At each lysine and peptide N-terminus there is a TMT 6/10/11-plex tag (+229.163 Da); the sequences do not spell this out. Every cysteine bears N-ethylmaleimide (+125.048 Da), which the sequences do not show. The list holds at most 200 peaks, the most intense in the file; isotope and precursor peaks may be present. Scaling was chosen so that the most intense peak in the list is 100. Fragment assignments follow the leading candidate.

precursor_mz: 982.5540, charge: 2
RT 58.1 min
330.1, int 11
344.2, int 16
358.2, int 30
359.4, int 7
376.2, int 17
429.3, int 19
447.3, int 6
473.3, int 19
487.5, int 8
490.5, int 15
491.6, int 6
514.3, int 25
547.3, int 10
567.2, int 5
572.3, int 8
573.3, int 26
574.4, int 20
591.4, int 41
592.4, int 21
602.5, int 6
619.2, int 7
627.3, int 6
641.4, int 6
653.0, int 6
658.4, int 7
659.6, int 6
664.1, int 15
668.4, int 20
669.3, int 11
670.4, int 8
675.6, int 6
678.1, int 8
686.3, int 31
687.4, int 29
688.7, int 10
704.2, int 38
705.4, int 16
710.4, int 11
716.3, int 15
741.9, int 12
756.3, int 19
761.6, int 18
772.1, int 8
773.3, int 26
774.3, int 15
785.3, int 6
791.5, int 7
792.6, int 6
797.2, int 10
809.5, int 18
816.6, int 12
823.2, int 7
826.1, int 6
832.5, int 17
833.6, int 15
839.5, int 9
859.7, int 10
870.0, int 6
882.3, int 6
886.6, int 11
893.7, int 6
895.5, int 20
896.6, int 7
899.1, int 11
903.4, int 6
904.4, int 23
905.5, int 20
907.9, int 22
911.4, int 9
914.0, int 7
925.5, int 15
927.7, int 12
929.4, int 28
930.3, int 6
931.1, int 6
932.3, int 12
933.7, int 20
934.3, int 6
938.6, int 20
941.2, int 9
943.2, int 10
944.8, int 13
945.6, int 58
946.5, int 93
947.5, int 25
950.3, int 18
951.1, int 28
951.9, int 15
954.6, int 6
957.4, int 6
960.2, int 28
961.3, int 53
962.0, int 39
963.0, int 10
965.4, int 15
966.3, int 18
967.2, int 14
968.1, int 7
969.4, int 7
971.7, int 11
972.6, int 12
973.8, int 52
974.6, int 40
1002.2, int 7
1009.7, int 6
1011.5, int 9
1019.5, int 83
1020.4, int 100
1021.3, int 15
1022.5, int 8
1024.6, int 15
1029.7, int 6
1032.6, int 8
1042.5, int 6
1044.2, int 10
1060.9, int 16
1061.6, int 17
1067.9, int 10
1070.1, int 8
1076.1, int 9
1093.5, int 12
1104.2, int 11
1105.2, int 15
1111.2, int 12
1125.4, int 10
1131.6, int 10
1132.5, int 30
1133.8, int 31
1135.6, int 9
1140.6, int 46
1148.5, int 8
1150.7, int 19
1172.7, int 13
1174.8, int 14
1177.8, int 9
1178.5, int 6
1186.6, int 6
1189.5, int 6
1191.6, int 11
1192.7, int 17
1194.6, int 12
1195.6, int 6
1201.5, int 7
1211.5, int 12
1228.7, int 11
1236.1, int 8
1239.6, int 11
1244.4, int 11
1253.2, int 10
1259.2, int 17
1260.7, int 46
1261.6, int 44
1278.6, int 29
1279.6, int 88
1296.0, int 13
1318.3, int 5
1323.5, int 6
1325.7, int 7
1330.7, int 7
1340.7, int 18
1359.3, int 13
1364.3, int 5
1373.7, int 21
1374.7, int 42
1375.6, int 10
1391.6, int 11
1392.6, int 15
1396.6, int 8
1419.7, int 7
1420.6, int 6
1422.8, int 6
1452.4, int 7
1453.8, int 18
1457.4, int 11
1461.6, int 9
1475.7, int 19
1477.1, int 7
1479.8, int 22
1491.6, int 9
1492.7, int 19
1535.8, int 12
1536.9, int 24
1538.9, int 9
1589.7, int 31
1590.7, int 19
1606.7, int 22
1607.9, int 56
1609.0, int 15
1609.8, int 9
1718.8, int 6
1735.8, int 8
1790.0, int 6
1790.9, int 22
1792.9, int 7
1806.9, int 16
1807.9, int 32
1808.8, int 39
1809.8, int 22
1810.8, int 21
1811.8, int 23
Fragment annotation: 376.2 y1, 591.4 y3, 832.5 y5, 945.6 y6, 1191.6 y8, 1278.6 y9, 1391.6 y10, 1535.8 y12, 1606.7 y13, 358.2 b1, 429.3 b2, 686.3 b5, 773.3 b6, 904.4 b7, 1019.5 b8, 1132.5 b9, 1260.7 b10, 1373.7 b11, 1042.5 y7-H2O, 1374.7 y10-NH3, 668.4 b5-H2O, 756.3 b6-NH3, 658.4 a5, 573.3 b4 or y3-H2O, 973.8 p-H2O^2, 359.4 b1+i, 592.4 y3+i, 774.3 b6+i, 1261.6 b10+i, 1375.6 y10-NH3+i
Candidate: QAGSISMDLQLTNK, probability 0.99
Formula: C78[13C]8H148N20[15N]2O27S
Calculated monoisotopic mass: 1963.0814 Da
Precursor mass error: +6.1 ppm
Share of listed intensity explained: 24%
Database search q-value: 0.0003
Taxon: Mus musculus

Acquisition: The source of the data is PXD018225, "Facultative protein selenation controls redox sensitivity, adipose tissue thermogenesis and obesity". Sample from Mus musculus. Tissue homogenized with TCEP and iodoacetamide or NEM alkylation, LysC/trypsin digestion, C18 SPE; nanoLC C18 180 min gradient, data-dependent MS/MS on Orbitrap (Fusion/Velos), some experiments with TMT SPS-MS3 quantitation. The proteins underwent trypsin digestion. The instrument in this experiment was LTQ Orbitrap Velos; ions were fragmented by CID. Fragment masses are of low resolution, good to about 0.5 m/z.